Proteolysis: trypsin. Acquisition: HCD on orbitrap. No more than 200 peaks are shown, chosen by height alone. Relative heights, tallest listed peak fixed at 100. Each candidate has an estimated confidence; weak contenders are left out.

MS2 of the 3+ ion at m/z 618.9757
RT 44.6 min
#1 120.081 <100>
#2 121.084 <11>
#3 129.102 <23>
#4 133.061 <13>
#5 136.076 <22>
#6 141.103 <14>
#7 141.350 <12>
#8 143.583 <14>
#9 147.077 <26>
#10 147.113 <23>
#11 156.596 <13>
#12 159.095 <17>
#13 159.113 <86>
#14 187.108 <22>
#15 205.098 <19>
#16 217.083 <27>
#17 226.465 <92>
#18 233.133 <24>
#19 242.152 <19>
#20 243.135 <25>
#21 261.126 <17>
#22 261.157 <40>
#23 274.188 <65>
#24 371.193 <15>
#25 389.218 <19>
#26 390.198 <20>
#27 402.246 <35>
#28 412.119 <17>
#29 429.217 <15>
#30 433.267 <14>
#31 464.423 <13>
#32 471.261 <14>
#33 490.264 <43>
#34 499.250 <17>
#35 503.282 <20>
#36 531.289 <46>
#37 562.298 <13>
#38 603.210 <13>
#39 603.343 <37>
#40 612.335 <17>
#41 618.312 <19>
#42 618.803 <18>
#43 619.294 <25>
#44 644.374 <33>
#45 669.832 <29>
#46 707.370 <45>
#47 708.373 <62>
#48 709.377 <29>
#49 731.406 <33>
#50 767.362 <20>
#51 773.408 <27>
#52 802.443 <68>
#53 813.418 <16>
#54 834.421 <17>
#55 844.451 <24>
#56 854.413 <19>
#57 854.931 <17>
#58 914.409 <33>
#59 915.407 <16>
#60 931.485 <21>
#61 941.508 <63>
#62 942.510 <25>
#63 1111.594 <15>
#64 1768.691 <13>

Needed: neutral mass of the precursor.
1853.905 Da, where the mass equals 3 times (m/z − 1.00728).

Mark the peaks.
402.246 (y3 +VQR); 531.289 (y4 +E); 644.374 (y5 +L); 773.408 (y6 +E); 844.451 (y7 +A); 941.508 (y8 +P); 471.261 (y8++); 1111.594 (y10 +GL); 854.413 (y15++); 205.098 (b2 +FG); 914.409 (b8); 120.081 (F immonium); 159.095 (W immonium); 121.084 (F immonium isotope); 915.407 (b8 isotope); 942.510 (y8 isotope)

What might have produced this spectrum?
FGWDTHGLPAELEVQR 0.99

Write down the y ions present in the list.
y3, y4, y5, y6, y7, y8, y10 and y15.

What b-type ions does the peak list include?
b2 and b8.

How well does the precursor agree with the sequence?
Calc. m/z 618.9760, error -0.4 ppm.

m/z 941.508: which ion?
m/z 941.508, ion y8, the last 8 residues (PAELEVQR), charge 1+.